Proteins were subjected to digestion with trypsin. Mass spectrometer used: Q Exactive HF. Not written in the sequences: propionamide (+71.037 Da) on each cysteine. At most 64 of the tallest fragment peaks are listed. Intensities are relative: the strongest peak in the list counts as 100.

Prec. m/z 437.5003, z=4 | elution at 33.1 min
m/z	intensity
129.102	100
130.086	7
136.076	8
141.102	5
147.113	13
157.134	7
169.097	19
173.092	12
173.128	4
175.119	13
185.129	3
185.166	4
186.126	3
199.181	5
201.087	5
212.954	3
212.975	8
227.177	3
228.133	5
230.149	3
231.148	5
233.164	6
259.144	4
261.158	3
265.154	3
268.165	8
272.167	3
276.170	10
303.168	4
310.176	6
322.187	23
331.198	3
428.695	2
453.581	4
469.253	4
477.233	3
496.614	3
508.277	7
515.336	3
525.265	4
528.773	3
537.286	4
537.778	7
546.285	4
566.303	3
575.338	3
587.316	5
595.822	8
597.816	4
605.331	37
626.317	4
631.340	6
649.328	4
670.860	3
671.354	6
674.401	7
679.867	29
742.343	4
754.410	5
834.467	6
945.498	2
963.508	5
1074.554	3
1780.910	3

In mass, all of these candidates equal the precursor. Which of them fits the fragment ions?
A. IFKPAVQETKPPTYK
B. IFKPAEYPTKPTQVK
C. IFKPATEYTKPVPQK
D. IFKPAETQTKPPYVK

Candidate A, IFKPAVQETKPPTYK. For the b and y ions, the match counts are 13 for A, 6 for B, 6 for C and 6 for D.

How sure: almost certain
Ions assigned: 147.113 = y1; 310.176 = y2; 508.277 = y4; 605.331 = y5; 303.168 = y5 2+; 834.467 = y7; 963.508 = y8; 546.285 = y9 2+; 595.822 = y10 2+; 631.340 = y11 2+; 679.867 = y12 2+; 453.581 = y12 3+; 261.158 = b2; 129.102 = y1-H2O; 130.086 = y1-NH3; 587.316 = y5-H2O; 945.498 = y8-H2O; 1074.554 = y9-NH3; 537.286 = y9-H2O 2+; 537.778 = y9-NH3 2+; 670.860 = y12-H2O 2+; 671.354 = y12-NH3 2+; 186.126 = b3-H2O 2+; 233.164 = a2; 268.165 = int(PAV); 525.265 = int(PAVQE); 136.076 = immonium Y